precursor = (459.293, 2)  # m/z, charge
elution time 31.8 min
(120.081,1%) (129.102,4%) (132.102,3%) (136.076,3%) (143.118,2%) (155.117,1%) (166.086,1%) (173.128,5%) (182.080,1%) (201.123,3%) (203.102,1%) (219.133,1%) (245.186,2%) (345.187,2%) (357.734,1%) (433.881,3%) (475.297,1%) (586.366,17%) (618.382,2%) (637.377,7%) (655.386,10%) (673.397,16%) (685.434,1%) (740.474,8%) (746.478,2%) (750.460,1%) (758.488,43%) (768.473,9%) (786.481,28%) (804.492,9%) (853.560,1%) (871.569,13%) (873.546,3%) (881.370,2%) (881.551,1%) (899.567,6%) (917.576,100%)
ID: TSRIKSIL
Est. probability: 0.98
Modified residues: none; Monoisotopic mass: 916.5706 Da; Matched intensity: 73%; Taxon: Homo sapiens; Measured neutral mass: 916.571 Da; Residues whose order the peaks leave open: T1-R3, I4-K5
Annotation: y1 at 132.102, y2 at 245.186, b3 at 345.187, b5 at 586.366, b6-H2O at 655.386, b6 at 673.397, a7 at 758.488, b7-H2O at 768.473, b7 at 786.481, precursor at 917.576

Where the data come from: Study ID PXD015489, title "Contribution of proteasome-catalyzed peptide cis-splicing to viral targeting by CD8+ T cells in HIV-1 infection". The material is from Homo sapiens. Sample details: strain: C8166; material: T cell line cells; treatment: HIV-1 IIIB infection; extract: HLA class I-bound peptides (W6/32 immunoprecipitation). Protease digestion: not performed. Which instrument? Orbitrap Fusion Lumos.